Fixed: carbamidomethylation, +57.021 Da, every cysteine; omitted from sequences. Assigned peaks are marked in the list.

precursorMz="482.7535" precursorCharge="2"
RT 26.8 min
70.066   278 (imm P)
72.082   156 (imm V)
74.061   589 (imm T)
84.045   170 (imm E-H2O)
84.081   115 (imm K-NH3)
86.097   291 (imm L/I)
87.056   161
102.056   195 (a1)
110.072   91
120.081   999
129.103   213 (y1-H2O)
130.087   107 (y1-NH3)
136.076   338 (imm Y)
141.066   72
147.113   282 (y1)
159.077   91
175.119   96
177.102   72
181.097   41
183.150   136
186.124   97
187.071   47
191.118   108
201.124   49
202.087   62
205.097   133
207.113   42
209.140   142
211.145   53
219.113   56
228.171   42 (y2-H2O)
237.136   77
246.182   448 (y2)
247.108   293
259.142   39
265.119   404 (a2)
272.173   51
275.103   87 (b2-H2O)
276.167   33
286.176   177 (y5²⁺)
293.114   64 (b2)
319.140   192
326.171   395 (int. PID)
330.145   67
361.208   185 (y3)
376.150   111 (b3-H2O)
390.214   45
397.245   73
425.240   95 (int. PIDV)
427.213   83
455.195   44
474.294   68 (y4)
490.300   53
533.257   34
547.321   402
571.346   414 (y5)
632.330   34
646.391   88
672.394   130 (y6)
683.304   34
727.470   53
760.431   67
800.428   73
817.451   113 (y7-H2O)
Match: EYTPIDVK [99%]
Modifications: none
Elemental formula: C44H69N9O15
Calculated mass: 963.4913 Da
Precursor mass error: +1.2 ppm
Intensity explained: 55%
Looks chimeric with: FGNVGTLTR (2+, m/z 482.77): 175.119 = y1 | 205.097 = b2 | 276.167 = y2 | 319.140 = b3 | 490.300 = y4 | 547.321 = y5 | 646.391 = y6 | 760.431 = y7

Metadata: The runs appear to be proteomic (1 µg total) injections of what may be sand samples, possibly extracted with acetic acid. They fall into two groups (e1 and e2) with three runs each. The digestion used trypsin. Fragmentation was carried out by HCD.